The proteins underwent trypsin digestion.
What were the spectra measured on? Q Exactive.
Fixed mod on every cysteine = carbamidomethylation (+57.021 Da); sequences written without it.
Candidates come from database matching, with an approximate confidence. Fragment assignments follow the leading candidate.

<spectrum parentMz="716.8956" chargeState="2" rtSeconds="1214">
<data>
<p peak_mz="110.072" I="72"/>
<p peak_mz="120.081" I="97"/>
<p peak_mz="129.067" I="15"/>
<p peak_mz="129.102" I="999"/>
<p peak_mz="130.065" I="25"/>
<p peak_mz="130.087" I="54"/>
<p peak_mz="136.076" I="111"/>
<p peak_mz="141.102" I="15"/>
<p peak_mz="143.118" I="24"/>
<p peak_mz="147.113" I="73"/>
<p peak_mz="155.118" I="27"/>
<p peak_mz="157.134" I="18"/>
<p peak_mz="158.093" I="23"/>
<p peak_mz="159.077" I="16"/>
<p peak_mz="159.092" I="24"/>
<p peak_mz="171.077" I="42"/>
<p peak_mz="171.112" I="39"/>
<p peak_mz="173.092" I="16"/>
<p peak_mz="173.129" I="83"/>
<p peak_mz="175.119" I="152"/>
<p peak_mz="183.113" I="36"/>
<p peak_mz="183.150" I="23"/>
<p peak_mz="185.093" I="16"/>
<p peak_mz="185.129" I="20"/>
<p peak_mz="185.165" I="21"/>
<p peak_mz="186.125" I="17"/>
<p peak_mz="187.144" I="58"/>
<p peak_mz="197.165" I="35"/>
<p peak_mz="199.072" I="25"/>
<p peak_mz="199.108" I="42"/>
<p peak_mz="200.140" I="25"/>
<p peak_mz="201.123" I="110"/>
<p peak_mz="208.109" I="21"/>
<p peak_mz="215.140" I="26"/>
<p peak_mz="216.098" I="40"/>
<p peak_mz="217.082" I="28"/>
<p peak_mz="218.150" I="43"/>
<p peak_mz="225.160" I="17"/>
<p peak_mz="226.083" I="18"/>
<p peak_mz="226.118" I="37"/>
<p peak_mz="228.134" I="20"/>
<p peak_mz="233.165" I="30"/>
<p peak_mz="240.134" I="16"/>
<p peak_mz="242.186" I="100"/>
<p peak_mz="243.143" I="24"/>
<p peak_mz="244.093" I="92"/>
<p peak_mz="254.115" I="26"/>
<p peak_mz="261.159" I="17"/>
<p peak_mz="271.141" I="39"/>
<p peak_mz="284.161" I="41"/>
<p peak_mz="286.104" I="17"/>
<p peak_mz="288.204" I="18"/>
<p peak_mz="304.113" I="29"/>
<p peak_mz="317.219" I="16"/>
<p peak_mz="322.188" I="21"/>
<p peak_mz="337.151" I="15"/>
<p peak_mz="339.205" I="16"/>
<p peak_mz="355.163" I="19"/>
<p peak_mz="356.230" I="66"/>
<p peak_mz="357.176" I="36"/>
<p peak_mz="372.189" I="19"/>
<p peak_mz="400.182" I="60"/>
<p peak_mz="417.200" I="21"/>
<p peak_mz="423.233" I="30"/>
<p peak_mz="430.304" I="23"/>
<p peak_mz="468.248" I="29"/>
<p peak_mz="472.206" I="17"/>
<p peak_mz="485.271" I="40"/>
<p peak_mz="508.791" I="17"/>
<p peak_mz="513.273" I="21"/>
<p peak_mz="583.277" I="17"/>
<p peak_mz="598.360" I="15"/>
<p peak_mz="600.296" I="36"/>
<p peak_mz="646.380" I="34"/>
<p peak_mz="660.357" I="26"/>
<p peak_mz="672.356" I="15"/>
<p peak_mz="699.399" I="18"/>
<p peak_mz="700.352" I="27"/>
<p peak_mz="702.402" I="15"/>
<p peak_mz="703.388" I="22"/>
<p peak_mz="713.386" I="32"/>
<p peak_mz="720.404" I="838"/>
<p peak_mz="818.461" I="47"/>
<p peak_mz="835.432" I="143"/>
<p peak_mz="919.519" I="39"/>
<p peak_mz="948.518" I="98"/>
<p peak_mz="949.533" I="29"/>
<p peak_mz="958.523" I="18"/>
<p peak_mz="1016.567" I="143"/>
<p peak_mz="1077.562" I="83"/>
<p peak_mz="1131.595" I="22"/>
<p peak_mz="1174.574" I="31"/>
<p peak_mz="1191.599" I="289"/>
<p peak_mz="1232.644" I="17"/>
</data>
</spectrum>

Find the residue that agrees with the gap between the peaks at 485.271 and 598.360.
The residue matching the gap of 113.089 is leucine or isoleucine (L/I), residue mass 113.084.

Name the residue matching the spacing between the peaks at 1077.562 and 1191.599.
Observed difference: 114.037. Matching residue: asparagine (N). Residue mass: 114.043.

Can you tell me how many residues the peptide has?
It has 12 residues.

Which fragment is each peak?
175.119 y1, 322.188 y2, 423.233 y3, 720.404 y6, 835.432 y7, 948.518 y8, 1077.562 y9, 1191.599 y10, 660.357 y11^2+, 242.186 b2, 356.230 b3, 485.271 b4, 598.360 b5, 713.386 b6, 158.093 y1-17, 702.402 y6-18, 1174.574 y10-17, 225.160 b2-17, 339.205 b3-17, 468.248 b4-17, 357.176 NEI internal, 372.189 KNE internal, 472.206 NEID internal, 120.081 immonium F

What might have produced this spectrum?
IKNEIDPSLTFR (confident)

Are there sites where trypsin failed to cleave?
1 altogether: after K2.

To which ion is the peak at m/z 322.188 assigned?
The ion y2 gives the peak at m/z 322.188; it corresponds to the last 2 residues (FR), charge 1+.

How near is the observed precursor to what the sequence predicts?
Theoretical m/z = 716.8934, thus error = +3.1 ppm.

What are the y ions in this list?
y1, y2, y3, y6, y7, y8, y9, y10 and y11.